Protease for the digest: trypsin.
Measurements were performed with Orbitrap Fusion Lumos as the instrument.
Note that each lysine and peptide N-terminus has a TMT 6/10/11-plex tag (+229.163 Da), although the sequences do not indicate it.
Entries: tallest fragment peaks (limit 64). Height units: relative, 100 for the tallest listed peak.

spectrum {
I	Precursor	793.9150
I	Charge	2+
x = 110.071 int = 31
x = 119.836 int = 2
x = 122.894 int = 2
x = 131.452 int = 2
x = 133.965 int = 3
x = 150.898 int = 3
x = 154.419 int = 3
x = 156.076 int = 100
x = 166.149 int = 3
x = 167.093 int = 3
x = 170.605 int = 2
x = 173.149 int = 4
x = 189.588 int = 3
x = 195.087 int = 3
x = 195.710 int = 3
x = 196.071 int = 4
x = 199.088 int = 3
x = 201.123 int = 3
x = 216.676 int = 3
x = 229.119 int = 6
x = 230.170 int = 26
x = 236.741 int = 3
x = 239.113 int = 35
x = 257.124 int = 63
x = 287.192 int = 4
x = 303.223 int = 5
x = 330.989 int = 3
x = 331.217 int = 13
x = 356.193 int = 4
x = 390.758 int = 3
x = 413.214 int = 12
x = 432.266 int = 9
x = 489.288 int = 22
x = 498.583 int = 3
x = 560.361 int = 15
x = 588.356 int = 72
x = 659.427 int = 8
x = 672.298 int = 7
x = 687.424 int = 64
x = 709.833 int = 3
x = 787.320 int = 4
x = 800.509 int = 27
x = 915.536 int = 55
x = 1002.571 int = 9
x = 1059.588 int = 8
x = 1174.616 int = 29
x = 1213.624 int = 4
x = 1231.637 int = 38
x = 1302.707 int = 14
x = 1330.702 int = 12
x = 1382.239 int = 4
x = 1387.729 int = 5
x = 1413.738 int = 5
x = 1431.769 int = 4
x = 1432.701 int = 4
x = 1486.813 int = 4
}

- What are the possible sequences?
  TTGVVLDSGDGVTH (almost certain, 99%)

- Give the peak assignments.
  110.07 Imm-H, 156.08 y1, 201.12 int VT, 229.12 int LD, 230.17 intact tag, 239.11 y2-H2O, 257.12 y2, 303.22 a1, 331.22 b1, 356.19 y3, 413.21 y4, 432.27 b2, 489.29 b3, 560.36 a4, 588.36 b4, 659.43 a5, 672.30 y7, 687.42 b5, 787.32 y8, 800.51 b6, 915.54 b7, 1002.57 b8, 1059.59 b9, 1174.62 b10, 1213.62 b11-H2O, 1231.64 b11, 1302.71 a12, 1330.70 b12, 1413.74 b13-H2O

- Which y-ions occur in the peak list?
  y1, y2, y3, y4, y7 and y8.

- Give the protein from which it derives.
  Alpha-centractin (ACTR1A, P61162), residues 153 to 166; it is shared, with other genes numbering 1.

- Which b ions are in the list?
  b1, b2, b3, b4, b5, b6, b7, b8, b9, b10, b11 and b12.